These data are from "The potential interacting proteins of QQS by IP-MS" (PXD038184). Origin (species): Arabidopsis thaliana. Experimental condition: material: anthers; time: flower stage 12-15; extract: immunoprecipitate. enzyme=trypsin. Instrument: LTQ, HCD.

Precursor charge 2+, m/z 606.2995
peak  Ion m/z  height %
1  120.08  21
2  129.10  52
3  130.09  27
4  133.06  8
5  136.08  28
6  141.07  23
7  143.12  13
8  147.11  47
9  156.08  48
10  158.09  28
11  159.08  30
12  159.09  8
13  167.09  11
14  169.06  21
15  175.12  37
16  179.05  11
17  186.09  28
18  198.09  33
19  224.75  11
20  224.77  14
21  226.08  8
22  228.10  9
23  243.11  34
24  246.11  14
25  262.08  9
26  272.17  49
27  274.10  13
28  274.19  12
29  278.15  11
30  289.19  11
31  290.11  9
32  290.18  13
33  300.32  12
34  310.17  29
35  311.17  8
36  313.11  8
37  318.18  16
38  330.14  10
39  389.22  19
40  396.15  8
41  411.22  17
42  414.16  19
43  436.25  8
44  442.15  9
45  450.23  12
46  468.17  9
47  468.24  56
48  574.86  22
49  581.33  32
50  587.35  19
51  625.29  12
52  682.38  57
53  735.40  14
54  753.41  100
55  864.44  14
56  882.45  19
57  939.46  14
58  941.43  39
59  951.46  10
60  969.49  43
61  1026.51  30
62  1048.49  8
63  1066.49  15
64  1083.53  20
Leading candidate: [+57.0215]-ANSEATLGTYK
Certainty: 0.80
Runners-up: none of these, 0.20
Fragment ions:
y1	147.11
y2	310.17
y3	411.22
y4	468.24
y5	581.33
y6	682.38
y7	753.41
y8	882.45
y9	969.49
y10	1083.53
b2	243.11
b3	330.14
y1-H2O	129.10
y1-NH3	130.09
y4-H2O	450.23
y7-H2O	735.40
y8-H2O	864.44
b2-NH3	226.08
b3-NH3	313.11
b4-NH3	442.15
int GT-H2O	141.07
int GT	159.08
imm(Y)	136.08